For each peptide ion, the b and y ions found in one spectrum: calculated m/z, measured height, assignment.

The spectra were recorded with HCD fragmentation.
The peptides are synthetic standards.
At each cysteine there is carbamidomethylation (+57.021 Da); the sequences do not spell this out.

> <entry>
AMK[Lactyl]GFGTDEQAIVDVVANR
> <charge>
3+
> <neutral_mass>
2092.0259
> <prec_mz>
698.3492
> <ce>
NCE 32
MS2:
[175.119,145] y1
[203.085,43] b2
[289.162,182] y2
[360.199,304] y3
[403.201,142] b3
[459.267,342] y4
[542.809,26] y10^2
[558.336,210] y5
[569.248,79] b10^2
[604.766,157] b11^2
[607.291,64] b5
[664.312,116] b6
[673.363,713] y6
[765.360,54] b7
[768.356,63] b14^2
[772.431,999] y7
[880.387,211] b8
[885.515,267] y8
[956.552,267] y9
[1009.430,92] b9
[1084.611,105] y10
[1137.488,96] b10
[1208.525,400] b11
[1213.654,15] y11
[1321.609,37] b12
[1328.680,30] y12

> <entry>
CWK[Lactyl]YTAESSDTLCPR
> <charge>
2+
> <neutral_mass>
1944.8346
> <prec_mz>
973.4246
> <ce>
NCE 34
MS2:
[175.119,526] y1
[272.172,999] y2
[800.370,107] y13^2
[1599.732,139] y13

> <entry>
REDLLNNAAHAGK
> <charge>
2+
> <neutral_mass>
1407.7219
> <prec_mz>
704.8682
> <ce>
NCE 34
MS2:
[147.113,65] y1
[204.134,127] y2
[275.171,300] y3
[401.178,217] b3
[412.230,272] y4
[428.220,87] b7^2
[463.738,148] b8^2
[483.267,84] y5
[567.786,583] b10^2
[603.305,311] b11^2
[627.346,128] b5
[631.815,206] b12^2
[741.389,140] b6
[855.432,83] b7
[926.469,215] b8
[997.506,999] b9
[1134.565,192] b10

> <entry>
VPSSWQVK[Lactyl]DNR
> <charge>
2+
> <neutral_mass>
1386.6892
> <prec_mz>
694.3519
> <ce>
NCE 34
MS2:
[175.119,290] y1
[197.128,177] b2
[284.160,56] b3
[289.162,603] y2
[371.193,76] b4
[404.189,138] y3
[416.220,42] y6^2
[509.259,34] y7^2
[557.272,38] b5
[604.305,374] y4
[644.818,632] y10^2
[703.373,474] y5
[831.432,502] y6
[1017.511,571] y7
[1099.542,39] b9
[1104.543,564] y8
[1191.575,999] y9
[1288.628,224] y10

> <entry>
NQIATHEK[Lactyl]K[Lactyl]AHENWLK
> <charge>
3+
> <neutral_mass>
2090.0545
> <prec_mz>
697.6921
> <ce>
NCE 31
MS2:
[147.113,675] y1
[243.109,999] b2
[260.197,91] y2
[333.172,13] b6^2
[356.193,212] b3
[413.714,29] y6^2
[427.230,74] b4
[446.276,115] y3
[497.751,6] b8^2
[560.319,127] y4
[649.349,117] y9^2
[665.337,198] b6
[689.362,384] y5
[713.870,33] y10^2
[766.379,104] b12^2
[782.399,433] y11^2
[794.379,50] b7
[823.400,170] b13^2
[826.421,62] y6
[832.923,253] y12^2
[868.442,322] y13^2
[897.458,73] y7
[916.440,191] b14^2
[924.984,736] y14^2
[972.982,16] b15^2
[994.495,48] b8
[1097.574,91] y8
[1265.648,16] b10
[1297.690,82] y9
[1402.707,12] b11
[1426.733,77] y10

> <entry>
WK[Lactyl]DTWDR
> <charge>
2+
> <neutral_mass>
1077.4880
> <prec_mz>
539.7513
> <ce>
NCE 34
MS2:
[175.119,999] y1
[290.146,101] y2
[387.203,63] b2
[577.273,311] y4
[692.300,619] y5
[892.416,507] y6

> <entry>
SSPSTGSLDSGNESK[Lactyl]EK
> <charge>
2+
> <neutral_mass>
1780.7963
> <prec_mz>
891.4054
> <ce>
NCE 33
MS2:
[147.113,172] y1
[276.155,189] y2
[359.156,57] b4
[476.271,273] y3
[563.304,420] y4
[692.346,110] y5
[712.331,73] y13^2
[804.373,597] y15^2
[806.389,135] y6
[847.889,53] y16^2
[863.411,421] y7
[950.443,796] y8
[1065.469,999] y9
[1178.554,442] y10
[1265.586,360] y11
[1322.607,730] y12
[1423.655,430] y13
[1510.687,309] y14

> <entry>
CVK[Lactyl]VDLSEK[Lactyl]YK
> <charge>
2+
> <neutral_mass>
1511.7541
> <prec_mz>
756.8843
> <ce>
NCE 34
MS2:
[147.113,215] y1
[310.176,196] y2
[502.242,18] b8^2
[510.292,371] y3
[627.335,22] y9^2
[639.335,145] y4
[726.367,439] y5
[839.451,358] y6
[954.478,999] y7
[1053.546,899] y8
[1253.662,787] y9
[1352.731,39] y10

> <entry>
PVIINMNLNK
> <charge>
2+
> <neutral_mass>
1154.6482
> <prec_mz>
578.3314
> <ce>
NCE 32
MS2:
[147.113,276] y1
[197.128,999] b2
[261.156,63] y2
[310.213,521] b3
[374.240,82] y3
[423.297,43] b4
[480.271,61] y8^2
[488.283,100] y4
[537.340,90] b5
[619.323,53] y5
[733.366,335] y6
[846.450,417] y7
[895.507,40] b8
[959.534,404] y8
[1058.603,310] y9